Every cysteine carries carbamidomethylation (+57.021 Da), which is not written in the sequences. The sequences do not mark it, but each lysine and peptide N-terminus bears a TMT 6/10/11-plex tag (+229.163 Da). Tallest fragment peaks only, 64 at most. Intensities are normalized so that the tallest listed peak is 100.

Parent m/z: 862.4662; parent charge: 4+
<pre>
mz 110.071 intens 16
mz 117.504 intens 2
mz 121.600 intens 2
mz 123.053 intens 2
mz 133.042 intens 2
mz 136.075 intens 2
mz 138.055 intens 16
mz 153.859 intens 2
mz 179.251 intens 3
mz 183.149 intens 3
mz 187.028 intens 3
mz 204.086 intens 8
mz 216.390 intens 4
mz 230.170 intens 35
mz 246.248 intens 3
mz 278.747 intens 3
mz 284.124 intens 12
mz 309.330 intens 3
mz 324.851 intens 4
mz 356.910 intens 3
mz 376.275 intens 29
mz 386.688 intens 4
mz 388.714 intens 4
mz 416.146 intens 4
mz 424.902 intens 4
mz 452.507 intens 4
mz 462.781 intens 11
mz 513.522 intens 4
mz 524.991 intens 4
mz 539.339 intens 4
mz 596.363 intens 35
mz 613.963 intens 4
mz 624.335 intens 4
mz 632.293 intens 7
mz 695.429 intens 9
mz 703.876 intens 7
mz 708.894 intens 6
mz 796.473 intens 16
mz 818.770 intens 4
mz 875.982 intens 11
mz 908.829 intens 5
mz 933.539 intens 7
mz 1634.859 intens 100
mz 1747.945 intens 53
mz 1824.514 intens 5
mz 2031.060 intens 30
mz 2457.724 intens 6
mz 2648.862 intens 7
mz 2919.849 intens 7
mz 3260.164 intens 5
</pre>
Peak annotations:
y1+ +K: 376.28
y2+ +Y: 539.34
y3+ +G: 596.36
y4+ +V: 695.43
y5+ +T: 796.47
y6+ +H: 933.54
y10++: 708.89
b4++: 462.78
b8++: 703.88
b10+ +LD: 1634.86
b11+ +I: 1747.95
b14+ +PAD: 2031.06
int(PAD): 284.12
immonium H: 110.07
immonium C(cam): 133.04
immonium Y: 136.08
tag ion: 230.17
Shortlist: {"SYSKPPQCLDIPADLPLCHTVGYK": 0.90}
Molecular formula: C147[13C]12H251N34[15N]3O43S2; Calculated monoisotopic mass: 3445.8347 Da; Share of listed intensity explained: 71%; Bond coverage: 11 of 23; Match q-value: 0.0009; Protein match: Secreted frizzled-related protein 5 (SFRP5, Q5T4F7); Residues whose order the peaks leave open: S1-K4, P5-C8, L9-D10, P12-D14, L15-C18

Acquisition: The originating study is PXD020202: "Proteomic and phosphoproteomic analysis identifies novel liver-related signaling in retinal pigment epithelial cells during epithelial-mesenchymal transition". The sample was sourced from Homo sapiens. The sample: strain: hiPSC-derived retinal pigment epithelium (from IMR-90 fibroblast iPSCs); material: cells. The digesting enzyme was trypsin. Instrument for these spectra: Q Exactive. Charge deconvolution was applied to those fragments whose charge was readable.